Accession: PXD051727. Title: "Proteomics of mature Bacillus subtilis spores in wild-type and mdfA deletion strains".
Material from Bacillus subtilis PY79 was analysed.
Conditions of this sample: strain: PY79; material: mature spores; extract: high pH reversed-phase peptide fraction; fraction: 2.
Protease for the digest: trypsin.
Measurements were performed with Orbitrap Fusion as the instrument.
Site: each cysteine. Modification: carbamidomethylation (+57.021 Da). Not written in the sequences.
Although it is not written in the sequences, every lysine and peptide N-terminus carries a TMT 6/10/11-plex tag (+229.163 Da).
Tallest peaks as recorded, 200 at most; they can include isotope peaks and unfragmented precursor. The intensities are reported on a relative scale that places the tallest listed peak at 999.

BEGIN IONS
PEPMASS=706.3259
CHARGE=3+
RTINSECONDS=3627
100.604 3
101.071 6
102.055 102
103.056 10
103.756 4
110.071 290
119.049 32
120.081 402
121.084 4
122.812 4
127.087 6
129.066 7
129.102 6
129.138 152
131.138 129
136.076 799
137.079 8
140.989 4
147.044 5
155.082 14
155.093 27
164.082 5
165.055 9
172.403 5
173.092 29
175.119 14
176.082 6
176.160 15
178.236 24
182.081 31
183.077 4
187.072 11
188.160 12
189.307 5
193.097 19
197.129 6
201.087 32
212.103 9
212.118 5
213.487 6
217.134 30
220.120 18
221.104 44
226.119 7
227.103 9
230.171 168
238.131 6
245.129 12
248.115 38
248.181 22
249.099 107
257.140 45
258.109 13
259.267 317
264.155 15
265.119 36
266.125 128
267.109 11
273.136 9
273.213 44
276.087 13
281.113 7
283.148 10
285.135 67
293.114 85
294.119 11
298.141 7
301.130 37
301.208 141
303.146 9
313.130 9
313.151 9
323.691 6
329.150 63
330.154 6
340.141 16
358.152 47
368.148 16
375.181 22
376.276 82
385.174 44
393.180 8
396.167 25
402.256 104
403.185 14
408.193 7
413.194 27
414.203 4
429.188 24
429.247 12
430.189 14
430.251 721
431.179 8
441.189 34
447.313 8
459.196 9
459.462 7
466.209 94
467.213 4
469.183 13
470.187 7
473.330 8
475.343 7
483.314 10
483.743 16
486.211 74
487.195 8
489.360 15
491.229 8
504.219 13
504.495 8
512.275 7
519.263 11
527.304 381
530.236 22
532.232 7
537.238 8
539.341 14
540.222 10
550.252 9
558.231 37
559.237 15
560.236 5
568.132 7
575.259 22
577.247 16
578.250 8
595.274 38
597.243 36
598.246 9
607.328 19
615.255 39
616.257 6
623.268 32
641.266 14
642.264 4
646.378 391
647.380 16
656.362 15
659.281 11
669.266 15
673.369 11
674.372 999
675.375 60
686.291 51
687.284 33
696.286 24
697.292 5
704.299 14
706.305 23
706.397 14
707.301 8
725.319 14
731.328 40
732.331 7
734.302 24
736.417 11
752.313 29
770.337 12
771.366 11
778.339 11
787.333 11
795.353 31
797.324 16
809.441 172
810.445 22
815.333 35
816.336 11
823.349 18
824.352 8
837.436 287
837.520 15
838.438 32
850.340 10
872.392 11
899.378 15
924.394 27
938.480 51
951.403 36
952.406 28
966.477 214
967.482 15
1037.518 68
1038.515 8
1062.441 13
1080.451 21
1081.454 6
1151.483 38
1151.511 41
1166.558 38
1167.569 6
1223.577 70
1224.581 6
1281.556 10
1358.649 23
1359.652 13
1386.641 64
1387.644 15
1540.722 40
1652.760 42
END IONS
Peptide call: AEPFYEAEGYHQHFY
How sure: very strong
Mods: only the fixed ones | Chemical formula: C98[13C]4H130N21[15N]O28 | Bond coverage: 13 of 14 | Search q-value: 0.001 | Protein match: Peptide methionine sulfoxide reductase MsrA (msrA, P54154) | Species: Bacillus subtilis | Peptide ends: one end was not made by the enzyme | Residues whose order the peaks leave open: H11-Q12
Annotation: immonium Q (101.071); immonium E (102.055); immonium H (110.071); immonium F (120.081); immonium F isotope (121.084); reporter ion (129.138); reporter ion (131.138); immonium Y (136.076); immonium Y isotope (137.079); internal EA-CO (173.092); y1 (182.081); internal EA-H2O (183.077); internal EG (187.072); internal EA (201.087); internal PF-CO (217.134); internal EP (227.103); whole tag (230.171); internal HQ-CO (238.131); internal PF (245.129); internal HF-CO (257.140); internal AEG (258.109); internal YE-CO (265.119); internal HQ (266.125); internal YH-CO (273.136); a1 (273.213); internal HF (285.135); internal YE (293.114); internal YE isotope (294.119); internal YH (301.130); b1 (301.208); y2 (329.150); y2 isotope (330.154); internal GYH (358.152); a2 (402.256); internal HQH (403.185); internal PFY (408.193); internal QHF (413.194); internal YHQ (429.188); internal YHQ isotope (430.189); b2 (430.251); y3 (466.209); y3 isotope (467.213); internal GYHQ (486.211); internal EGYH (487.195); b3 (527.304); internal EPFY (537.238); internal HQHF (550.252); y4-NH3 (577.247); y4-NH3 isotope (578.250); a4 (646.378); a4 isotope (647.380); b4-H2O (656.362); b4 (674.372); b4 isotope (675.375); y5 (731.328); y5 isotope (732.331); a5 (809.441); a5 isotope (810.445); b5 (837.436); b5 isotope (838.438); a6 (938.480); b6 (966.477); b6 isotope (967.482); b7 (1037.518); b7 isotope (1038.515); y8-H2O (1062.441); y8 (1080.451); y8 isotope (1081.454); y9 (1151.483); b8 (1166.558); b8 isotope (1167.569); b9 (1223.577); b9 isotope (1224.581); a10 (1358.649); a10 isotope (1359.652); b10 (1386.641); b10 isotope (1387.644)